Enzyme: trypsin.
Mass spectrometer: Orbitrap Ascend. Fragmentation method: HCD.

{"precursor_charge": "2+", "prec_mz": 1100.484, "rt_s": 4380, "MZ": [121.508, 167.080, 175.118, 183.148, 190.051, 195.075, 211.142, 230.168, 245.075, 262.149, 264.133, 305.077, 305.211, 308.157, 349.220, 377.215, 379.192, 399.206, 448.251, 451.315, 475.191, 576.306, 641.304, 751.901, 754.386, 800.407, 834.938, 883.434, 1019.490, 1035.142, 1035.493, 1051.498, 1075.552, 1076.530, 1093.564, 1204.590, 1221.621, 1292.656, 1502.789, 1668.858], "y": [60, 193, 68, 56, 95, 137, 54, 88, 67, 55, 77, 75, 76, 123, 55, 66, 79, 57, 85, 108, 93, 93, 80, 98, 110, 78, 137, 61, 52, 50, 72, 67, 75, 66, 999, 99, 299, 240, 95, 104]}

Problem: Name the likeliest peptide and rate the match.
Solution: [Acetyl]-M[Oxidation]DEPS[Phospho]PLAQPLELNQHSR (99%)

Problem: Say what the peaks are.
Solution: 175.118 = y1, 183.148 = internal-PL-CO, 190.051 = b1, 211.142 = internal-PL, 245.075 = internal-DE, 262.149 = y2, 305.077 = b2, 399.206 = y3, 475.191 = internal-PS[Phospho]PL, 641.304 = y5, 751.901 = y13 2+, 754.386 = y6, 834.938 = y15-H3PO4 2+, 883.434 = y7, 1051.498 = precursor-H3PO4 2+, 1075.552 = y9-H2O, 1076.530 = y9-NH3, 1093.564 = y9, 1204.590 = y10-NH3, 1221.621 = y10, 1292.656 = y11, 1502.789 = y13, 1668.858 = y15-H3PO4

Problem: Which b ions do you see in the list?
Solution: b1 and b2.

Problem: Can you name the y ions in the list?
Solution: y1, y2, y3, y5, y6, y7, y9, y10, y11 and y13.

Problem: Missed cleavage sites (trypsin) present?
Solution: Missed cleavages: none.